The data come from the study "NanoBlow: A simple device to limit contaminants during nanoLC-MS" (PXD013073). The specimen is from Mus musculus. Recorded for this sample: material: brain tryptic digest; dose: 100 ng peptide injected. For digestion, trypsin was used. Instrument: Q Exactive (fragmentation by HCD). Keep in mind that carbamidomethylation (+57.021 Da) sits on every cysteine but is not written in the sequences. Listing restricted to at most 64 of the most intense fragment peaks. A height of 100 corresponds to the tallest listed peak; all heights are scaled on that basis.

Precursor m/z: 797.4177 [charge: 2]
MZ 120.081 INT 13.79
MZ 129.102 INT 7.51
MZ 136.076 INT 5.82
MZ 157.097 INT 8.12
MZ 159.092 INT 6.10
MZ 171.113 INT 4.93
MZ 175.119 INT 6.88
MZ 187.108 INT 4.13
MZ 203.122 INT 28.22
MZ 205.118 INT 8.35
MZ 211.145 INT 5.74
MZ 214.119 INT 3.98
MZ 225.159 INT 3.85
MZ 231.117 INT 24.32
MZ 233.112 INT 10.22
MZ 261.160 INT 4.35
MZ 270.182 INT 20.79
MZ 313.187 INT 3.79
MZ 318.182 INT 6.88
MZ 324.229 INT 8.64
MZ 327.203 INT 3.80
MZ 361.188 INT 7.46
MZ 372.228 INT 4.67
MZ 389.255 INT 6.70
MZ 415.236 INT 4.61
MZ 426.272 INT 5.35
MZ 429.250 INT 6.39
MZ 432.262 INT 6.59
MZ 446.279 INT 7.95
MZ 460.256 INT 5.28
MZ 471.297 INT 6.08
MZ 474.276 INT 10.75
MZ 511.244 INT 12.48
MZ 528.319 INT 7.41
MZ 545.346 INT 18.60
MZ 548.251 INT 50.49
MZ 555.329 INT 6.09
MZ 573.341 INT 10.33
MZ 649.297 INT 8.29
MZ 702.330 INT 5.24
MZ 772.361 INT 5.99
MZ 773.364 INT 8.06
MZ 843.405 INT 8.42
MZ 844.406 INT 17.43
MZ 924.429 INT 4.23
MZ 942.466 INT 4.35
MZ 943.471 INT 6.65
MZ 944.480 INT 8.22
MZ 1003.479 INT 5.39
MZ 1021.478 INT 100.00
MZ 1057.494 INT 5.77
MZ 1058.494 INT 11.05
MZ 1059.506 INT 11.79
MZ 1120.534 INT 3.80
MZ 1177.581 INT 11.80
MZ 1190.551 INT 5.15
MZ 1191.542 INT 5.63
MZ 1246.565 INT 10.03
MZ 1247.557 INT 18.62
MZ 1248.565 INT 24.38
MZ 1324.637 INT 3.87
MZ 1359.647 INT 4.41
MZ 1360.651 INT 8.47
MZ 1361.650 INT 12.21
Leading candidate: GVLFGVPGAFTPGCSK, probability 99%
Monoisotopic mass: 1592.8021 Da
Backbone bonds with an ion: 8 of 15
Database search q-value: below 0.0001
Order not fixed by the main ion series: G1-V2, G8-F10, P12-K16
Marked peaks:
120.081	immonium F
129.102	a2
157.097	b2
261.160	internal LF
270.182	b3
318.182	internal LFG
446.279	a5
474.276	b5
511.244	y10(2+)
545.346	a6
548.251	y5
555.329	b6-H2O
573.341	b6
649.297	y6
924.429	y9
1003.479	y10-H2O
1021.478	y10
1177.581	y12
1324.637	y13